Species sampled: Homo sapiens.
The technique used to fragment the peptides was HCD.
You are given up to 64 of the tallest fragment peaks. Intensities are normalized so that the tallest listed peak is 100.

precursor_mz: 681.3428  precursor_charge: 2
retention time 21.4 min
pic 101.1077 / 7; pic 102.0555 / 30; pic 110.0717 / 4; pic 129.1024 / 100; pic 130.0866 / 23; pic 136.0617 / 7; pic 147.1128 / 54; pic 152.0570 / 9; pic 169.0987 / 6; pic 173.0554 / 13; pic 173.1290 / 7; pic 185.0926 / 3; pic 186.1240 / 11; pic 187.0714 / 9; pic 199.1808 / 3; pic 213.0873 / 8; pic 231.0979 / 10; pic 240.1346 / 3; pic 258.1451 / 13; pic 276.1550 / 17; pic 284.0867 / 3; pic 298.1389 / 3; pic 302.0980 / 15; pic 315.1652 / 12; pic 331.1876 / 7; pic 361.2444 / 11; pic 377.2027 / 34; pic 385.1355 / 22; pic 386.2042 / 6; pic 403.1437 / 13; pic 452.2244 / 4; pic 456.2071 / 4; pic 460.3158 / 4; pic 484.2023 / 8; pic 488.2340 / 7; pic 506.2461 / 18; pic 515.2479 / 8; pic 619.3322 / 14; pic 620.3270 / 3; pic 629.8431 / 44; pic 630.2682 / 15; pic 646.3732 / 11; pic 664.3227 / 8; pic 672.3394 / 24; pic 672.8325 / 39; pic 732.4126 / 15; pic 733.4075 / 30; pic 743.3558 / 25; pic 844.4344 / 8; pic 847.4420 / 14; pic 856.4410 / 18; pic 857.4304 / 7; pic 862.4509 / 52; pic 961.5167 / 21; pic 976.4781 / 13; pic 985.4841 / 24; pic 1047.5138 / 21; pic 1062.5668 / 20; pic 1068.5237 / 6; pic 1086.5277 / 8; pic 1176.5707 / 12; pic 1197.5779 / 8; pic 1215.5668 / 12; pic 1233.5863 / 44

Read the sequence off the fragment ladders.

For precursor m/z 681.3428 and charge 2+: neutral mass 1360.671 Da.

For the y series, read from the C-terminus and start from water plus a proton (19.018):
y1 147.1128: +128.0950 = K
y2 276.1550: +129.0422 = E
y3 377.2027: +101.0477 = T
y4 506.2461: +129.0434 = E
y5 619.3322: +113.0861 = L/I
y6 732.4126: +113.0804 = L/I
y7 847.4420: +115.0294 = D
y8 976.4781: +129.0361 = E
y9 1047.5138: +71.0357 = A
y10 1176.5707: +129.0569 = E
y11 1233.5863: +57.0156 = G
Step from the last y ion to MH+: 128.09 = K

Reading the b ions from the N-terminus, with a proton (1.007) as the start:
b2 186.1240: +185.1167 = a gap that may be G + K (this step gives no order)
b3 315.1652: +129.0412 = E
b4 386.2042: +71.0390 = A
b5 515.2479: +129.0437 = E
b6 630.2682: +115.0203 = D
b7 743.3558: +113.0876 = L/I
b8 856.4410: +113.0852 = L/I
b9 985.4841: +129.0431 = E
b10 1086.5277: +101.0436 = T
b11 1215.5668: +129.0391 = E
(MH+ - H2O) less the final b ion: 128.10 = K

The peptide matched here is KGEAEDILETEK; its mass is calculated as 1360.672 Da. Telling L from I takes more than these masses.

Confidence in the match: 0.99
Peak annotations: {"y1": 147.11, "y2": 276.16, "y3": 377.20, "y4": 506.25, "y5": 619.33, "y6": 732.41, "y7": 847.44, "y8": 976.48, "y9": 1047.51, "y10": 1176.57, "y11": 1233.59, "b2": 186.12, "b3": 315.17, "b4": 386.20, "b5": 515.25, "b6": 630.27, "b7": 743.36, "b8": 856.44, "b9": 985.48, "b10": 1086.53, "b11": 1215.57, "y1-H2O": 129.10, "y1-NH3": 130.09, "y2-H2O": 258.15, "y4-H2O": 488.23, "b2-NH3": 169.10, "b3-NH3": 298.14, "b10-H2O": 1068.52, "b11-H2O": 1197.58, "a1": 101.11, "precursor-H2O 2+": 672.34, "precursor-NH3 2+": 672.83, "internal GE": 187.07, "internal ET-H2O": 213.09, "internal ET": 231.10, "immonium E": 102.06}